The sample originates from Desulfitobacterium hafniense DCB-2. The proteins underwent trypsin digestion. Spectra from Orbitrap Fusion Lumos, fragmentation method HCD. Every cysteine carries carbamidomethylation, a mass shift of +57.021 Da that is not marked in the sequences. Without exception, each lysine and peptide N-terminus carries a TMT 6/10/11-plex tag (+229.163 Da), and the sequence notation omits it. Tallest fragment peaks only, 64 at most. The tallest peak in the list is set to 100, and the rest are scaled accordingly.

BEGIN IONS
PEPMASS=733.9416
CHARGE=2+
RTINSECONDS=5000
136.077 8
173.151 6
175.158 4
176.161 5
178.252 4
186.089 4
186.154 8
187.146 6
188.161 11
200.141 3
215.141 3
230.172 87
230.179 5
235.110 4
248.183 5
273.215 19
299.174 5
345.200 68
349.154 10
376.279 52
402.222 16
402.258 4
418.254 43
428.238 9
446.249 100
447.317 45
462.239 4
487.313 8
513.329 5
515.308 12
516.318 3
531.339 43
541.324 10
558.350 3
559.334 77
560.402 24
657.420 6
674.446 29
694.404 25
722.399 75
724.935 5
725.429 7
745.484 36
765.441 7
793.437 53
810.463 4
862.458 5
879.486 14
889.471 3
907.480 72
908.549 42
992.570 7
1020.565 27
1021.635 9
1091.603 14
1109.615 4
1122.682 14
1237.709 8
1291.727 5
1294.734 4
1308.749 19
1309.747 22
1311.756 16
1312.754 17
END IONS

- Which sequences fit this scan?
  DTIYANLAK
ID confidence: almost certain, 99%

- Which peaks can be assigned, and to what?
  136.077: imm Y; 186.089: int AN; 187.146: int TI-CO; 215.141: int TI; 230.172: cleaved tag; 235.110: int YA; 299.174: int ANL; 345.200: b1+; 349.154: int YAN; 376.279: y1+; 418.254: a2+; 428.238: b2-H2O+; 446.249: b2+; 447.317: y2+; 462.239: int IYAN; 531.339: a3+; 541.324: b3-H2O+; 559.334: b3+; 560.402: y3+; 657.420: y4-NH3+; 674.446: y4+; 694.404: a4+; 722.399: b4+; 724.935: p-H2O++; 725.429: p-NH3++; 745.484: y5+; 765.441: a5+; 793.437: b5+; 879.486: a6+; 889.471: b6-H2O+; 907.480: b6+; 908.549: y6+; 992.570: a7+; 1020.565: b7+; 1021.635: y7+; 1091.603: b8+; 1122.682: y8+

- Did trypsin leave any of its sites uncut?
  No site was missed.

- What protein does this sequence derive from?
  Arginine--tRNA ligase (argS, B8FZ89), residues 9 to 17.